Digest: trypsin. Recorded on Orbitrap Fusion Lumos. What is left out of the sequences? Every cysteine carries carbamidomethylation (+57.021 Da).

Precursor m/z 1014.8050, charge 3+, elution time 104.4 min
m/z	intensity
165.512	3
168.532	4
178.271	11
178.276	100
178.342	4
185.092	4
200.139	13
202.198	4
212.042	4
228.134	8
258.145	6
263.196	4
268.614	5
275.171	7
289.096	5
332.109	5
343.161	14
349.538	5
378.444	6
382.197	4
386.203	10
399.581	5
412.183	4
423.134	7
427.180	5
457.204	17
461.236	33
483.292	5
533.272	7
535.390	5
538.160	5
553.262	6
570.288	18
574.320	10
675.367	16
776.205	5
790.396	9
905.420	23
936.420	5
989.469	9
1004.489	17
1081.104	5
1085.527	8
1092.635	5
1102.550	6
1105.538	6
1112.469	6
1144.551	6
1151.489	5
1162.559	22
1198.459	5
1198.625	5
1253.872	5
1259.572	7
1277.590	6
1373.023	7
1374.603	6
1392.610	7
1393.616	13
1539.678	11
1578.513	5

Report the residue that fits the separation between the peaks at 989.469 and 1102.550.
A difference of 113.081 is observed; it matches leucine or isoleucine (L/I), residue mass 113.084.

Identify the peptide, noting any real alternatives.
NLDNIFGSQIIQCFDDGTVDDTLGEQK
Conf.: confident

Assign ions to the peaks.
m/z 275.171: y2
m/z 461.236: y4
m/z 574.320: y5
m/z 675.367: y6
m/z 790.396: y7
m/z 905.420: y8
m/z 1004.489: y9
m/z 1105.538: y10
m/z 1162.559: y11
m/z 1277.590: y12
m/z 1392.610: y13
m/z 1539.678: y14
m/z 228.134: b2
m/z 343.161: b3
m/z 457.204: b4
m/z 570.288: b5
m/z 989.469: b9
m/z 1102.550: b10
m/z 258.145: y2-NH3
m/z 386.203: y3-H2O
m/z 1144.551: y11-H2O
m/z 1259.572: y12-H2O
m/z 1374.603: y13-H2O
m/z 1085.527: b10-NH3
m/z 200.139: a2
m/z 289.096: internal QC
m/z 332.109: internal DDT
m/z 423.134: internal CFD
m/z 483.292: internal QIIQ
m/z 538.160: internal CFDD

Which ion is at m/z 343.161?
The peak at m/z 343.161 comes from b3, that is, the first 3 residues (NLD), charge 1+.

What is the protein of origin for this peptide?
Cell division control protein 45 (CDC45, Q08032), residues 130 to 156.